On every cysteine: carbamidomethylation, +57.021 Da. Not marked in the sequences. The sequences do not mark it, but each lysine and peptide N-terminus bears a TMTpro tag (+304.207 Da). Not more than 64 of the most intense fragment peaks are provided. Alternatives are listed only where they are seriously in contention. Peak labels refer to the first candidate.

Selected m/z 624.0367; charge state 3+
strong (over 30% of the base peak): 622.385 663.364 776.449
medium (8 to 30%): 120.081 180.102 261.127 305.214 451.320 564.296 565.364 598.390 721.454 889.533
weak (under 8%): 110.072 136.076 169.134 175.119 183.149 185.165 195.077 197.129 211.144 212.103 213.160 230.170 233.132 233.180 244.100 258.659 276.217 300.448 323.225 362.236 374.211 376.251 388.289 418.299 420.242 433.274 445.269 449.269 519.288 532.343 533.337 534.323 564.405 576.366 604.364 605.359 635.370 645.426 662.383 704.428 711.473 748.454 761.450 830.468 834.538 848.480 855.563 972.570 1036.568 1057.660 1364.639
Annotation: 451.32 -> y1 +K | 565.36 -> y2 +N | 622.39 -> y3 +G | 721.45 -> y4 +V | 834.54 -> y5 +L | 362.24 -> b1 +G | 449.27 -> b2 +S | 564.30 -> b3 +D | 663.36 -> b4 +V | 776.45 -> b5 +I | 889.53 -> b6 +I | 1036.57 -> b7 +M(+15.99) | 605.36 -> y3-17 | 704.43 -> y4-17 | 972.57 -> b7-64 | 635.37 -> a4 | 748.45 -> a5 | 185.17 -> VI-28 internal | 213.16 -> VI internal | 233.13 -> IM(+15.99)-28 internal | 261.13 -> IM(+15.99) internal | 374.21 -> IIM(+15.99) internal | 305.21 -> whole tag
Rank 1: GSDVIIM(+15.99)LVGNK - 0.99
Calculated mass: 1869.0891 Da | Intensity explained: 72% | Stretches of unproven order: none

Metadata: Sample from Homo sapiens. The digesting enzyme was trypsin. The spectra were recorded on Q Exactive HF-X. Where isotope peaks gave a fragment's charge, it was converted to its singly charged m/z.